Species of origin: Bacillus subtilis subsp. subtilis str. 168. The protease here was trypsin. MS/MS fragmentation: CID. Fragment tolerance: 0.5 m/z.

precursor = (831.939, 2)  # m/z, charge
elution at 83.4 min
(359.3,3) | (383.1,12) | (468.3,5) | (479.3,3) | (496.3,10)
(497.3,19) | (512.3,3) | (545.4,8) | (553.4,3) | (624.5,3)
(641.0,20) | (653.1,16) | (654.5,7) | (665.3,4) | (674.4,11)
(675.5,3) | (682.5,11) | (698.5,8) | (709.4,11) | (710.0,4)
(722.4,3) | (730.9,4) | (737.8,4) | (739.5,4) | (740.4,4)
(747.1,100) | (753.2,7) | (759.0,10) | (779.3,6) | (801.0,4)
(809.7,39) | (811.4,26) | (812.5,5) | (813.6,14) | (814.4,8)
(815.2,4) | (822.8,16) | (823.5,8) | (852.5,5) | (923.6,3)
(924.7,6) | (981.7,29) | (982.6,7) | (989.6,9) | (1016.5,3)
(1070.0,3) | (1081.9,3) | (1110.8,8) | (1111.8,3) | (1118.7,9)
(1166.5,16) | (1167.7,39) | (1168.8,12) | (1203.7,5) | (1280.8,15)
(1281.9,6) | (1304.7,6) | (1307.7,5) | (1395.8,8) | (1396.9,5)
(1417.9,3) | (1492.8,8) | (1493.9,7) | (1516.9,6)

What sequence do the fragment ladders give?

The uncharged mass of the precursor at m/z 831.939 (2+) is 1661.863 Da.

y series, C-terminal residue first, counted from water plus a proton (19.018):
y? 359.3: +340.3 = a stretch that the mass alone does not identify
y? 545.4: +186.1 = possibly W, or A + D, or E + G, or S + V
y? 674.4: +129.0 = E
y? 811.4: +137.0 = H
y? 924.7: +113.3 = L/I
y? 981.7: +57.0 = G
y? 1110.8: +129.1 = E
y? 1167.7: +56.9 = G
y? 1280.8: +113.1 = L/I
y? 1395.8: +115.0 = D
y? 1492.8: +97.0 = P
Mass difference, last y ion to MH+: 170.1 = L/I with the terminal +57.02

b ions in order from the N-terminus, measured from a proton (1.007):
b? 383.1: +382.1 = a stretch that the mass alone does not identify
b? 496.3: +113.2 = L/I
b? 553.4: +57.1 = G
b? 682.5: +129.1 = E
b? 739.5: +57.0 = G
b? 852.5: +113.0 = L/I
b? 989.6: +137.1 = H
b? 1118.7: +129.1 = E
b? 1304.7: +186.0 = possibly W, or A + D, or E + G, or S + V
b? 1417.9: +113.2 = L/I
b? 1516.9: +99.0 = V
What is left from the last b ion to MH+ less water: 128.0 = K/Q

Together the steps give [+57.0215]-LPDLGEGLHE[gap 186.0]LV(K/Q), with each open stretch written as its mass. Each L may be isoleucine.

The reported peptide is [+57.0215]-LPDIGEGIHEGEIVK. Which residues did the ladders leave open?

- GE: calculated 186.064, observed 186.0
Calculated mass 1661.862 Da; observed 1661.863 Da.

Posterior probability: 0.85
Labelled peaks: 359.3 y3, 545.4 y5, 674.4 y6, 811.4 y7, 924.7 y8, 981.7 y9, 1110.8 y10, 1167.7 y11, 1280.8 y12, 641.0 y12^2, 1395.8 y13, 698.5 y13^2, 1492.8 y14, 747.1 y14^2, 383.1 b3, 496.3 b4, 553.4 b5, 682.5 b6, 739.5 b7, 852.5 b8, 989.6 b9, 1118.7 b10, 1304.7 b12, 653.1 b12^2, 1417.9 b13, 709.4 b13^2, 1516.9 b14, 759.0 b14^2, 479.3 b4-17, 722.4 b7-17, 468.3 a4, 654.5 a6, 822.8 parent-18^2, 675.5 y6 iso1, 812.5 y7 iso1, 982.6 y9 iso1, 1111.8 y10 iso1, 1168.8 y11 iso1, 1281.9 y12 iso1, 1396.9 y13 iso1, 1493.9 y14 iso1